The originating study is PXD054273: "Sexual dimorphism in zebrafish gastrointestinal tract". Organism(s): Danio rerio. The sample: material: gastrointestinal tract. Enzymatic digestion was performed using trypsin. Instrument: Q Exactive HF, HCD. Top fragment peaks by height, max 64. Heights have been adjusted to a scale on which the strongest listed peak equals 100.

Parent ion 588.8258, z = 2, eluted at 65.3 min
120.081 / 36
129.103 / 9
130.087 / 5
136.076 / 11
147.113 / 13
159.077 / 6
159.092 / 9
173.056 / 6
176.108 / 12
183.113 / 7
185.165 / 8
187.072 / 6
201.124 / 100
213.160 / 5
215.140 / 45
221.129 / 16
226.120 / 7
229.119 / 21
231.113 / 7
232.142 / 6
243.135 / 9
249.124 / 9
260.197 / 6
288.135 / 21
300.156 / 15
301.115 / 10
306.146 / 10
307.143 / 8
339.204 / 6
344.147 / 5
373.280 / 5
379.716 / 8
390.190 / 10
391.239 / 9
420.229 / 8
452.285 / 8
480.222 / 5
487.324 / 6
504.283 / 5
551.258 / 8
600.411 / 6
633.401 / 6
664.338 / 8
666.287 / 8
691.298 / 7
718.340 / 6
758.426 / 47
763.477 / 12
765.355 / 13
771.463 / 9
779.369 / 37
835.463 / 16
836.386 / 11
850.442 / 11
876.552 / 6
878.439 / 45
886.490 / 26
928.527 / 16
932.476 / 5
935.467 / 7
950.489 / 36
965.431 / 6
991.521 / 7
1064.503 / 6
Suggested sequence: FTGLPQILC(+57.02)K [very high]
Modified residues: carbamidomethylation on C9
Elemental formula: C54H89N13O14S
Bond coverage: 6 of 9
Order not fixed by the main ion series: F1-T2, P5-I7
Matched peaks: 120.08 [F immonium]; 129.10 [y1-H2O]; 130.09 [y1-NH3]; 147.11 [y1]; 221.13 [a2]; 231.11 [b2-H2O]; 249.12 [b2]; 288.14 [b3-H2O]; 306.15 [b3]; 307.14 [y2]; 339.20 [internal LPQ]; 379.72 [y6^2]; 420.23 [y3]; 452.29 [internal LPQI]; 758.43 [y6]; 928.53 [y8]